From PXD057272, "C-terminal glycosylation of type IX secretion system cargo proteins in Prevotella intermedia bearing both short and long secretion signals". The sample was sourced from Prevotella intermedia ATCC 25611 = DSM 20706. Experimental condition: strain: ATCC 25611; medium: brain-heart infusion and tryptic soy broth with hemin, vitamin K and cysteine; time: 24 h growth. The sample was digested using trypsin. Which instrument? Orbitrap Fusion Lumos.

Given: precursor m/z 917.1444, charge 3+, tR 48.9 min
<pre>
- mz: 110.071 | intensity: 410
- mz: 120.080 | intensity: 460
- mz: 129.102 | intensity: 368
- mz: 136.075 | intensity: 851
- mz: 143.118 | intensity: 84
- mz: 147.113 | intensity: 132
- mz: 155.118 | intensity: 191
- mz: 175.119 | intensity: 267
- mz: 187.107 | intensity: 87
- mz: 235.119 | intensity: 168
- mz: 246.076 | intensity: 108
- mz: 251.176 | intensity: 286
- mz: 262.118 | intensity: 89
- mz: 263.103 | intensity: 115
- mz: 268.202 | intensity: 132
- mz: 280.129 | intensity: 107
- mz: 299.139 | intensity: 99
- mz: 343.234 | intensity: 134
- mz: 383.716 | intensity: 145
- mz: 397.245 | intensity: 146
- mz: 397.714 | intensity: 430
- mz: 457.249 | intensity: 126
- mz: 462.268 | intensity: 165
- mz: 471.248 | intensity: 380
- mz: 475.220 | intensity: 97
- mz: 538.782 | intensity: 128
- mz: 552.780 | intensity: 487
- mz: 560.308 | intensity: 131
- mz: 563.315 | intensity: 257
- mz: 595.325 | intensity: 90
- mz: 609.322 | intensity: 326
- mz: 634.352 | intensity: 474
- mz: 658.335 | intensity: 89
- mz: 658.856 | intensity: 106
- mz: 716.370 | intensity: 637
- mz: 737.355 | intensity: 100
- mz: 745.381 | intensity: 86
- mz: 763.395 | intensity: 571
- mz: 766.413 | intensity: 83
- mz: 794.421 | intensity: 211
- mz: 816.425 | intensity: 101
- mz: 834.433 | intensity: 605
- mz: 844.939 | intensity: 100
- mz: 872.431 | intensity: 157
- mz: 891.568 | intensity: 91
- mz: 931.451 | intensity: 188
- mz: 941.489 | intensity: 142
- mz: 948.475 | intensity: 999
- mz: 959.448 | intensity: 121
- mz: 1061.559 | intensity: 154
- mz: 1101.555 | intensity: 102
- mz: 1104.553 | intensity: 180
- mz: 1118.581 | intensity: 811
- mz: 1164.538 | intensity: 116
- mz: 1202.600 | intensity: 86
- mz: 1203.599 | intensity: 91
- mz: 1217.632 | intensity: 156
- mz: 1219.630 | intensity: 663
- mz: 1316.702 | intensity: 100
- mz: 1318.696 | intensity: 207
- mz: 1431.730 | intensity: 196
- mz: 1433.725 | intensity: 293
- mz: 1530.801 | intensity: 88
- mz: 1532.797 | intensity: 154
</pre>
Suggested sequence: (+26.02)-LKEYPHFYLVDVTGLNAEATSSLR
Confidence: fairly confident, 85%
Mods: an acetaldehyde adduct on the N-terminus; Calculated mass: 2748.4123 Da; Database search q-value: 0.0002; Measured neutral mass: 2748.411 Da; Order taken from the database: L1-K2, P5-H6, S21-L23
Peak identities:
<pre>
- mz: 110.071 | intensity: 410 | ion: imm. H
- mz: 120.080 | intensity: 460 | ion: imm. F
- mz: 129.102 | intensity: 368 | ion: unassigned
- mz: 136.075 | intensity: 851 | ion: imm. Y
- mz: 143.118 | intensity: 84 | ion: unassigned
- mz: 147.113 | intensity: 132 | ion: unassigned
- mz: 155.118 | intensity: 191 | ion: unassigned
- mz: 175.119 | intensity: 267 | ion: y1
- mz: 187.107 | intensity: 87 | ion: unassigned
- mz: 235.119 | intensity: 168 | ion: int. PH
- mz: 246.076 | intensity: 108 | ion: unassigned
- mz: 251.176 | intensity: 286 | ion: b2-NH3
- mz: 262.118 | intensity: 89 | ion: unassigned
- mz: 263.103 | intensity: 115 | ion: unassigned
- mz: 268.202 | intensity: 132 | ion: b2
- mz: 280.129 | intensity: 107 | ion: unassigned
- mz: 299.139 | intensity: 99 | ion: unassigned
- mz: 343.234 | intensity: 134 | ion: unassigned
- mz: 383.716 | intensity: 145 | ion: unassigned
- mz: 397.245 | intensity: 146 | ion: b3
- mz: 397.714 | intensity: 430 | ion: b6 2+
- mz: 457.249 | intensity: 126 | ion: unassigned
- mz: 462.268 | intensity: 165 | ion: y4
- mz: 471.248 | intensity: 380 | ion: b7 2+
- mz: 475.220 | intensity: 97 | ion: unassigned
- mz: 538.782 | intensity: 128 | ion: unassigned
- mz: 552.780 | intensity: 487 | ion: b8 2+
- mz: 560.308 | intensity: 131 | ion: b4
- mz: 563.315 | intensity: 257 | ion: y5
- mz: 595.325 | intensity: 90 | ion: unassigned
- mz: 609.322 | intensity: 326 | ion: b9 2+
- mz: 634.352 | intensity: 474 | ion: y6
- mz: 658.335 | intensity: 89 | ion: int. PHFYL
- mz: 658.856 | intensity: 106 | ion: b10 2+
- mz: 716.370 | intensity: 637 | ion: b11 2+
- mz: 737.355 | intensity: 100 | ion: unassigned
- mz: 745.381 | intensity: 86 | ion: y7-H2O
- mz: 763.395 | intensity: 571 | ion: y7
- mz: 766.413 | intensity: 83 | ion: unassigned
- mz: 794.421 | intensity: 211 | ion: b6
- mz: 816.425 | intensity: 101 | ion: b13 2+
- mz: 834.433 | intensity: 605 | ion: y8
- mz: 844.939 | intensity: 100 | ion: b14 2+
- mz: 872.431 | intensity: 157 | ion: unassigned
- mz: 891.568 | intensity: 91 | ion: unassigned
- mz: 931.451 | intensity: 188 | ion: y9-NH3
- mz: 941.489 | intensity: 142 | ion: b7
- mz: 948.475 | intensity: 999 | ion: y9
- mz: 959.448 | intensity: 121 | ion: unassigned
- mz: 1061.559 | intensity: 154 | ion: y10
- mz: 1101.555 | intensity: 102 | ion: y11-NH3
- mz: 1104.553 | intensity: 180 | ion: b8
- mz: 1118.581 | intensity: 811 | ion: y11
- mz: 1164.538 | intensity: 116 | ion: unassigned
- mz: 1202.600 | intensity: 86 | ion: y12-NH3
- mz: 1203.599 | intensity: 91 | ion: y12-NH3 13C
- mz: 1217.632 | intensity: 156 | ion: b9
- mz: 1219.630 | intensity: 663 | ion: y12
- mz: 1316.702 | intensity: 100 | ion: b10
- mz: 1318.696 | intensity: 207 | ion: y13
- mz: 1431.730 | intensity: 196 | ion: b11
- mz: 1433.725 | intensity: 293 | ion: y14
- mz: 1530.801 | intensity: 88 | ion: b12
- mz: 1532.797 | intensity: 154 | ion: y15
</pre>